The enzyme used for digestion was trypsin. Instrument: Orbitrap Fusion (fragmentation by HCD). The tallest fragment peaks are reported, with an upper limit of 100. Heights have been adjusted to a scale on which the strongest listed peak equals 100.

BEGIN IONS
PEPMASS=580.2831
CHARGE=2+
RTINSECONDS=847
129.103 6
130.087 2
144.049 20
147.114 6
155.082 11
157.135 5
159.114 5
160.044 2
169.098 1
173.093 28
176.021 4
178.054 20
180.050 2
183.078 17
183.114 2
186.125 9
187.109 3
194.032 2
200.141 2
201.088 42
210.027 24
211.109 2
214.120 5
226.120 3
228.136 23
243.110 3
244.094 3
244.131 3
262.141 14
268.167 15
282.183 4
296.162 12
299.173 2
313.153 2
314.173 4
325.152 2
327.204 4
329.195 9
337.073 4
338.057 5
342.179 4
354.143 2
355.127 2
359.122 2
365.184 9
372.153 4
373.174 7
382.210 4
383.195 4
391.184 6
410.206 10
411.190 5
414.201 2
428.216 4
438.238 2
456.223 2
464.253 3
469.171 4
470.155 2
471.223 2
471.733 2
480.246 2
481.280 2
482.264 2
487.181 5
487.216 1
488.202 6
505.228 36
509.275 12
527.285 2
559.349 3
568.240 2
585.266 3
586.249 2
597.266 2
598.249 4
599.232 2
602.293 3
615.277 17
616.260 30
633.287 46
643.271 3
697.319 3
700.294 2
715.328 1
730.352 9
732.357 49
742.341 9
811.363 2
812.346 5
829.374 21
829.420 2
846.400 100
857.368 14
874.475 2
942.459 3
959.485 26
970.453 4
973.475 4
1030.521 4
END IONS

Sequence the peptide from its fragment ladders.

With a charge of 2+, the precursor at m/z 580.2831 amounts to 1158.552 Da as a neutral molecule.

Start at 19.018 (water plus a proton) and follow the y series from the C-terminus:
y1 147.114: +128.096 = K
y2 262.141: +115.027 = D
y3 391.184: +129.043 = E
y4 505.228: +114.044 = N
y5 633.287: +128.059 = Q
y6 732.357: +99.070 = V
y7 846.400: +114.043 = N
y8 959.485: +113.085 = L/I
y9 1030.521: +71.036 = A
From the last y ion to the whole peptide (MH+): 129.04 = E

Here is the b series, read from the N-terminus and starting from a proton (1.007):
b2 201.088: +200.081 = a gap (could be A + E, in either order)
b3 314.173: +113.085 = L/I
b4 428.216: +114.043 = N
b5 527.285: +99.069 = V

Peptide matched to the spectrum: EAINVQNEDK, computed mass 1158.552 Da. The ladders do not distinguish L from I.

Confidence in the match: 99%
Peak labels: y1-18 (129.103), y1-17 (130.087), y1 (147.114), a2 (173.093), b2-18 (183.078), int NV-28 (186.125), int IN-28 (200.141), b2 (201.088), int NV (214.120), int IN (228.136), int QN (243.110), int NE (244.094), y2-18 (244.131), y2 (262.141), b3-18 (296.162), int AIN (299.173), b3 (314.173), int INV (327.204), int NVQ (342.179), int QNE-18 (354.143), int NED (359.122), int QNE (372.153), y3-18 (373.174), y3 (391.184), b4-18 (410.206), b4-17 (411.190), b4 (428.216), int NVQN (456.223), int VQNE (471.223), y8-17(2+) (471.733), y8(2+) (480.246), int QNED (487.181), y4-18 (487.216), y4-17 (488.202), y4 (505.228), b5-18 (509.275), b5 (527.285), y5-18 (615.277), y5-17 (616.260), y5 (633.287), y6-17 (715.328), y6 (732.357), y7-17 (829.374), y7 (846.400), y8-17 (942.459), y8 (959.485), y9 (1030.521)